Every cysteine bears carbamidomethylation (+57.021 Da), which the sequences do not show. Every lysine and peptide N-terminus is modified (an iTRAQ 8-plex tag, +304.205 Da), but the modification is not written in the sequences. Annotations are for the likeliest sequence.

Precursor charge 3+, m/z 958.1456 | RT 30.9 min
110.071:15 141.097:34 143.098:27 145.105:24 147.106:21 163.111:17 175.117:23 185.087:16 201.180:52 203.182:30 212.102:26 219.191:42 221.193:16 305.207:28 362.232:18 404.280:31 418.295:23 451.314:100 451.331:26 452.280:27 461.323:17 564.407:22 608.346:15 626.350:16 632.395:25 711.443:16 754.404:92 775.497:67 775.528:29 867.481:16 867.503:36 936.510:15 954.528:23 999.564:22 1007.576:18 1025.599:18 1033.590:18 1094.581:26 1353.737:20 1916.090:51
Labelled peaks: 451.314 [y1] | 564.407 [y2] | 775.497 [y4] | 1033.590 [y6] | 452.280 [b1] | 626.350 [b3] | 754.404 [b4] | 867.481 [b5] | 954.528 [b6] | 1353.737 [b10] | 608.346 [b3-H2O] | 936.510 [b6-H2O] | 1094.581 [b8-H2O]
Peptide matches: {"FSSQISASIQNAGEDEEPNIK": "99%"}
Calculated mass: 2871.4712 Da | Mass error: -19.5 ppm | Intensity explained: 40% | Cleavages seen: 10 of 20 | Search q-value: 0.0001 | Order taken from the database: A7-Q10, N11-D15, P18-N19

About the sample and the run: Species of origin: Arachis hypogaea. Conditions of this sample: run type: fraction series; material: shell; extract: high-pH reversed-phase peptide fraction; itraq channels: mixed treatment conditions. enzyme=trypsin. Measured on TripleTOF 5600.